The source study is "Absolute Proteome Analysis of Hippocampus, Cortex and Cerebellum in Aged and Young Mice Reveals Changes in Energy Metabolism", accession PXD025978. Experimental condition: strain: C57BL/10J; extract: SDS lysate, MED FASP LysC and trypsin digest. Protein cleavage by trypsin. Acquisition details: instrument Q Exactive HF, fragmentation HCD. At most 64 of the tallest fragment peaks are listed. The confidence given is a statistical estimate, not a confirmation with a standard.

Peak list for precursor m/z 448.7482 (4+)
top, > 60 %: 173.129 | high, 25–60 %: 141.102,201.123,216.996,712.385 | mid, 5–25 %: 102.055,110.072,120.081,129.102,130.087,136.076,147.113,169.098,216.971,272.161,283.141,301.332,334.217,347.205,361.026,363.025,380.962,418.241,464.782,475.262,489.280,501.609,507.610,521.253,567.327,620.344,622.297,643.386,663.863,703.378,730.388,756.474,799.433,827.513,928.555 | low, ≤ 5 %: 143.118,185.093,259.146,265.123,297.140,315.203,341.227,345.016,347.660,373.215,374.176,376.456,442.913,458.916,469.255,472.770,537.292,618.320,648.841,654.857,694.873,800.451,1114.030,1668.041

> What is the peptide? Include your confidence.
{"SLAPPSSSHTAIARTPAK": "almost certain"}

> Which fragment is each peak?
imm. H = 110.072; y_1-18 = 129.102; y_1-17 = 130.087; int. AP-28 = 141.102; y_1 = 147.113; int. AP = 169.098; a_2 = 173.129; int. PS = 185.093; b_2 = 201.123; b_3 = 272.161; y_3 = 315.203; int. IAR = 341.227; y_15^4 = 380.962; y_13^3 = 442.913; y_9^2 = 464.782; y_14^3 = 475.262; y_15^3 = 507.610; y_12^2 = 620.344; y_6 = 643.386; y_13-18^2 = 654.857; y_13^2 = 663.863; y_14-18^2 = 703.378; y_14^2 = 712.385; b_15-18^2 = 730.388; y_7 = 756.474; y_8 = 827.513; y_9 = 928.555